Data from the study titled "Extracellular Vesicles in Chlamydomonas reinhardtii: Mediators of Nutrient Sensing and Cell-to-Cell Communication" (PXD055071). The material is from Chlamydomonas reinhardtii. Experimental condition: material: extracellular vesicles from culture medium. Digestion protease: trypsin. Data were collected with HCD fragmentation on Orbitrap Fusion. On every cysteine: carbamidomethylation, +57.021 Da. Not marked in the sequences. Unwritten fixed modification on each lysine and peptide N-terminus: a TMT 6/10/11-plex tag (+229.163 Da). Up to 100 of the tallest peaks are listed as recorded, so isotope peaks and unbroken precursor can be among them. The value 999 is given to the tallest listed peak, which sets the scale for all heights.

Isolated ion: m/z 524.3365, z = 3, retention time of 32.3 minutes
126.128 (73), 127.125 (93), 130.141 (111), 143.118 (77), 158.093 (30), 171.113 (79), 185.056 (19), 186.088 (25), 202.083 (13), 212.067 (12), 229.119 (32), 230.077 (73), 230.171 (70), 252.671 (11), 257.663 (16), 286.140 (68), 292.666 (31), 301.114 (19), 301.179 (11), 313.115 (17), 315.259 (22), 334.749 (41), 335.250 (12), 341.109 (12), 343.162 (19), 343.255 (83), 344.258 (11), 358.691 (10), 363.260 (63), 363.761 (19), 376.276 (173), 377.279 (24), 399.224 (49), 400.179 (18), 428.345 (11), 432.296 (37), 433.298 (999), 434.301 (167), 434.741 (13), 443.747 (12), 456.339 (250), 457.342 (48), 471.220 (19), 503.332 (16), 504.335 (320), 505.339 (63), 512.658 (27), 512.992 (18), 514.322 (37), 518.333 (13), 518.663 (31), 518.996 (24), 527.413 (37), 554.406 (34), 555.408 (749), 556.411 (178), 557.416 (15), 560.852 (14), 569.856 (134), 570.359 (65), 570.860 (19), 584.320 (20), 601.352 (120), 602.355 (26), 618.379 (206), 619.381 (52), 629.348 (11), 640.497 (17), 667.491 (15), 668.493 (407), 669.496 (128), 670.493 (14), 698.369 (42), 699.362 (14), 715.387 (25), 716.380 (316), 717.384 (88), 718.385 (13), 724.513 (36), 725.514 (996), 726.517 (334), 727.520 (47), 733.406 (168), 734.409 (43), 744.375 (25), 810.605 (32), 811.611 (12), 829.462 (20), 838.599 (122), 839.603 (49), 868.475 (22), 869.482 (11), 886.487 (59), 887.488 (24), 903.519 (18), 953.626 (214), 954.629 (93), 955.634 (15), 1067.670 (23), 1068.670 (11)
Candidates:
* ILVLGLDNAGK: 99%
Modified residues: only the fixed ones
Chemical formula: C66[13C]8H129N15[15N]2O19
Calculated mass: 1569.9860 Da
Precursor mass error: +1.1 ppm
Bonds covered: 10 of 10
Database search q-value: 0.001
Measured neutral mass: 1569.988 Da
Residues whose order the peaks leave open: none
Fragment ions: 433.298 is y2, 725.514 is b5, 555.408 is b3, 668.493 is b4, 726.517 is b5 isotope, 504.335 is y3, 716.380 is y5-NH3, 456.339 is b2, 953.626 is b7, 618.379 is y4, 556.411 is b3 isotope, 376.276 is y1, 733.406 is y5, 434.301 is y2 isotope, 669.496 is b4 isotope, 838.599 is b6, 601.352 is y4-NH3, 130.141 is reporter ion, 127.125 is reporter ion, 954.629 is b7 isotope, 717.384 is y5-NH3 isotope, 343.255 is b1, 171.113 is internal LG, 143.118 is internal LG-CO, 230.077 is internal DN, 126.128 is reporter ion, 230.171 is cleaved tag, 286.140 is internal GLD, 505.339 is y3 isotope, 886.487 is y7-NH3, 619.381 is y4 isotope, 839.603 is b6 isotope, 399.224 is internal LGLD, 457.342 is b2 isotope, 727.520 is b5 2nd isotope, 734.409 is y5 isotope, 527.413 is a3, 229.119 is internal LD, 810.605 is a6, 518.663 is precursor-NH3^3+, 158.093 is internal NA-CO, 602.355 is y4-NH3 isotope, 186.088 is internal NA, 518.996 is precursor-NH3^3+ isotope, 887.488 is y7-NH3 isotope, 377.279 is y1 isotope, 1067.670 is b8, 315.259 is a1, 829.462 is y6-NH3, 301.114 is internal DNA, 343.162 is internal LDN, 903.519 is y7, 640.497 is a4, 955.634 is b7 2nd isotope, 557.416 is b3 2nd isotope, 670.493 is b4 2nd isotope, 518.333 is precursor-H2O^3+, 202.083 is internal DN-CO, 718.385 is y5-NH3 2nd isotope, 443.747 is y7-NH3^2+, 811.611 is a6 isotope, 1068.670 is b8 isotope, 428.345 is a2, 301.179 is y4-NH3^2+, 252.671 is y3^2+, 344.258 is b1 isotope, 358.691 is y5-NH3^2+